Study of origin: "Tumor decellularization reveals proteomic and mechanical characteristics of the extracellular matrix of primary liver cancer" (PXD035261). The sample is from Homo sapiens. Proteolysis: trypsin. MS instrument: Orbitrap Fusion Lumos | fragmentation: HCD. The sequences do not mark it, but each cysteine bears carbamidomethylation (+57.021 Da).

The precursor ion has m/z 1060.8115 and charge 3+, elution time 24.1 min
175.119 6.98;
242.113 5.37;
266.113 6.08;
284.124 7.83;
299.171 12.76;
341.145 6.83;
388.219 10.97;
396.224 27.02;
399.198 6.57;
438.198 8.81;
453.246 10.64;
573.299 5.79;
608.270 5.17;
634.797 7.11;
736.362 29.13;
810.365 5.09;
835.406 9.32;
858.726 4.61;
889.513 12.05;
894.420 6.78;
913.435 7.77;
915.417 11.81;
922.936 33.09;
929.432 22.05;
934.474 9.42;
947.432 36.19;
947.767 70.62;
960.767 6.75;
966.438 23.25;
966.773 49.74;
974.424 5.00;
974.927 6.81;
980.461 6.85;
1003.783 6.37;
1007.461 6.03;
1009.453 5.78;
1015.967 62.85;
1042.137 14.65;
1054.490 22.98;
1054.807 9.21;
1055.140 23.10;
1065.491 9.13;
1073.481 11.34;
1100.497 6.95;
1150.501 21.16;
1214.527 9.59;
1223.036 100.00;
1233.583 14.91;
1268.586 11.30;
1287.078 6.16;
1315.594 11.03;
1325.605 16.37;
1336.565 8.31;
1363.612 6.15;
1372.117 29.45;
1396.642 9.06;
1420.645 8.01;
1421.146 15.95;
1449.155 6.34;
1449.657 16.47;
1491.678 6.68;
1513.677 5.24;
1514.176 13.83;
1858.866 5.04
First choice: GPEGPP[+15.9949]GKP[+15.9949]GEDGEP[+15.9949]GRNGNP[+15.9949]GEVGFAGSP[+15.9949]GAR (prob. 0.40) or something else (prob. 0.60)
Observed mass: 3179.413 Da
What each peak is: y1+ 175.119, int. P[+15.9949]GA 242.113, b3-H2O+ 266.113, b3+ 284.124, int. P[+15.9949]GK 299.171, b4+ 341.145, int. PP[+15.9949]GK 396.224, y4-NH3+ 399.198, b5+ 438.198, b7+ 608.270, b8+ 736.362, y9+ 835.406, y19++ 922.936, y10+ 934.474, y30+++ 966.438, y30+++ iso1 966.773, b20++ 974.424, b20++ iso1 974.927, y21-NH3++ 1007.461, y31+++ 1009.453, y21++ 1015.967, parent-H2O+++ 1054.807, parent-NH3+++ 1055.140, y22++ 1073.481, b12+ 1150.501, y25-NH3++ 1214.527, y25++ 1223.036, y13+ 1233.583, y26++ 1287.078, y27++ 1315.594, b14+ 1336.565, y28-NH3++ 1363.612, y28++ 1372.117, y29++ 1420.645, y29++ iso1 1421.146, y30++ 1449.155, y30++ iso1 1449.657, y31++ 1513.677, y31++ iso1 1514.176